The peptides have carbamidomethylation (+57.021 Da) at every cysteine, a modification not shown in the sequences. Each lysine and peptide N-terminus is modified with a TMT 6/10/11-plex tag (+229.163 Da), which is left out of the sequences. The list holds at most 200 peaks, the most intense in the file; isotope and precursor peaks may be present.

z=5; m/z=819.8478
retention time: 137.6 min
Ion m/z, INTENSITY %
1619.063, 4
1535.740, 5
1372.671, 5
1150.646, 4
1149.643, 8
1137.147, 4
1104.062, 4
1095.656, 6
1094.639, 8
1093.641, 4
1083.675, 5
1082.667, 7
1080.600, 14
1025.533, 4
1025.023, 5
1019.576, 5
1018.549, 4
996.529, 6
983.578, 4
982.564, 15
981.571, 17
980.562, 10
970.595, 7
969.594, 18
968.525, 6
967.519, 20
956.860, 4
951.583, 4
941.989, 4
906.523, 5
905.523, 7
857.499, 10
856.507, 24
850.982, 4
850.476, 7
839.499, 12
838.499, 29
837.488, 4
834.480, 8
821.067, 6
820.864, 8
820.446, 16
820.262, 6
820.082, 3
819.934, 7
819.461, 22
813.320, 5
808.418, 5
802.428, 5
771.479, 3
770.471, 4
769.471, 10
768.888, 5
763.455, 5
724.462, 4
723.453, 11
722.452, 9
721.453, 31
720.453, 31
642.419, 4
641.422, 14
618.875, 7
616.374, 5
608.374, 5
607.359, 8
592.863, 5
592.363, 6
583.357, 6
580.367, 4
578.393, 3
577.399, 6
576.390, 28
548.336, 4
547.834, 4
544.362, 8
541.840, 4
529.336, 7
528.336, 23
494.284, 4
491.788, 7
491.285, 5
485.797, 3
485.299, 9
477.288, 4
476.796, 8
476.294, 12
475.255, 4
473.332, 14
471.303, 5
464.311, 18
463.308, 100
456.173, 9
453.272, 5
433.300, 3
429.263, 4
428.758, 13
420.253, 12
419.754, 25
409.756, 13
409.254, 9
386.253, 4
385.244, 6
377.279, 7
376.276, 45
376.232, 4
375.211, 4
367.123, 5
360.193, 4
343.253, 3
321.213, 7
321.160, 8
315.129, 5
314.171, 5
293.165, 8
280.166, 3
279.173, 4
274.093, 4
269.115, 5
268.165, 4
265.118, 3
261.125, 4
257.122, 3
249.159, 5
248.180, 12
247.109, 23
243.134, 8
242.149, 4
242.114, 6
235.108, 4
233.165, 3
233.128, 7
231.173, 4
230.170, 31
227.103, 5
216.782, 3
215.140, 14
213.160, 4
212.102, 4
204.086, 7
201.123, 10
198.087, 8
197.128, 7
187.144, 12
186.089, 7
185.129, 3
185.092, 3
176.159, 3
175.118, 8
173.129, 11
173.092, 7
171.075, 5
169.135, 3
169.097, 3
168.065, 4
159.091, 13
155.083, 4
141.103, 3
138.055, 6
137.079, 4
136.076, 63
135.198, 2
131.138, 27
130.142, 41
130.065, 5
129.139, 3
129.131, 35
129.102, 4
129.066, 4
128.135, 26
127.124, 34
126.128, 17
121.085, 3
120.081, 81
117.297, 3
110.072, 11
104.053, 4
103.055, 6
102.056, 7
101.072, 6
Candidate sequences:
1) LGQLQSIITATSANAELVLETLAEM(+15.99)DGLEDFLSK (confidence 90%)
Modified residues: oxidation on M25
Precursor mass error: +6.7 ppm
Explained peaks: 101.072 is immonium Q; 102.056 is immonium E; 104.053 is immonium M; 120.081 is immonium F; 121.085 is immonium F 13C; 126.128 is reporter ion; 127.124 is reporter ion; 128.135 is reporter ion; 129.131 is reporter ion; 129.139 is reporter ion; 130.142 is reporter ion; 131.138 is reporter ion; 230.170 is whole tag; 231.173 is whole tag 13C; 257.122 is internal ANA; 314.171 is internal AEL; 315.129 is internal NAE; 343.253 is b1+; 376.276 is y1+; 377.279 is y1+ 13C; 419.754 is y5++; 420.253 is y5++ 13C; 463.308 is y2+; 464.311 is y2+ 13C; 475.255 is y6-H2O++; 528.336 is b3+; 529.336 is b3+ 13C; 576.390 is y3+; 577.399 is y3+ 13C; 641.422 is b4+; 723.453 is y4+; 724.462 is y4+ 13C; 769.471 is b5+; 770.471 is b5+ 13C; 771.479 is b5+ 13C2; 838.499 is y5+; 839.499 is y5+ 13C; 856.507 is b6+; 951.583 is b7-H2O+; 967.519 is y6+; 968.525 is y6+ 13C; 969.594 is b7+; 970.595 is b7+ 13C; 1080.600 is y7+; 1082.667 is b8+; 1083.675 is b8+ 13C

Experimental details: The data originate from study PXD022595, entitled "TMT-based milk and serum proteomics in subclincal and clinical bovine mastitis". The biological source of the sample is Bos taurus. Sample conditions: material: serum. Protease for the digest: trypsin. The measurements were made on Q Exactive.